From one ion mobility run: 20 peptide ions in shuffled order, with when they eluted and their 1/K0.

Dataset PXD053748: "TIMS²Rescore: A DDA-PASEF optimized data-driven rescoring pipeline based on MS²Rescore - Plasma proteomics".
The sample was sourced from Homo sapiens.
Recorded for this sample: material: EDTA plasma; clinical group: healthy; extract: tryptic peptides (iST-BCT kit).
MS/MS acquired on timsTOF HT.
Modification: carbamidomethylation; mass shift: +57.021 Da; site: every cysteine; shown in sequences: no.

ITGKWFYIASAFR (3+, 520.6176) RT 30.7 min; 1/K0 = 0.770
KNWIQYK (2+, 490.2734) RT 16.2 min; 1/K0 = 0.824
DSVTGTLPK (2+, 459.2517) RT 16.4 min; 1/K0 = 0.782
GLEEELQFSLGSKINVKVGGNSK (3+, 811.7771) RT 28.5 min; 1/K0 = 1.052
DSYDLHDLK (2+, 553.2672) RT 17.6 min; 1/K0 = 0.888
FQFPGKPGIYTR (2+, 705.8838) RT 23.2 min; 1/K0 = 1.005
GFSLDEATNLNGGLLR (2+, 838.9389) RT 30.7 min; 1/K0 = 1.070
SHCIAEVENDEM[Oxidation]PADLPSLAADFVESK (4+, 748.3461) RT 31.4 min; 1/K0 = 0.999
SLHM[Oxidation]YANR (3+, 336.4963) RT 8.8 min; 1/K0 = 0.682
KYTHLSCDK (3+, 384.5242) RT 7.7 min; 1/K0 = 0.749
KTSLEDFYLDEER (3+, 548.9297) RT 24.1 min; 1/K0 = 0.794
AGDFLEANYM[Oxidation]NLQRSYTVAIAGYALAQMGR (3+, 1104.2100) RT 32.5 min; 1/K0 = 1.094
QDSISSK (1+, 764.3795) RT 13.9 min; 1/K0 = 1.038
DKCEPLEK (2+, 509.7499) RT 9.4 min; 1/K0 = 0.813
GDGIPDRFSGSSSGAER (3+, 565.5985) RT 16.4 min; 1/K0 = 0.794
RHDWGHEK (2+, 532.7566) RT 5.3 min; 1/K0 = 0.811
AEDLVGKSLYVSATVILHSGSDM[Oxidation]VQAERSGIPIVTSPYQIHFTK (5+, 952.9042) RT 31.7 min; 1/K0 = 1.150
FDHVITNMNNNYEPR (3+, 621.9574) RT 19.8 min; 1/K0 = 0.860
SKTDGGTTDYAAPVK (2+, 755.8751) RT 12.9 min; 1/K0 = 0.991
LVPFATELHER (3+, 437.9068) RT 23.4 min; 1/K0 = 0.777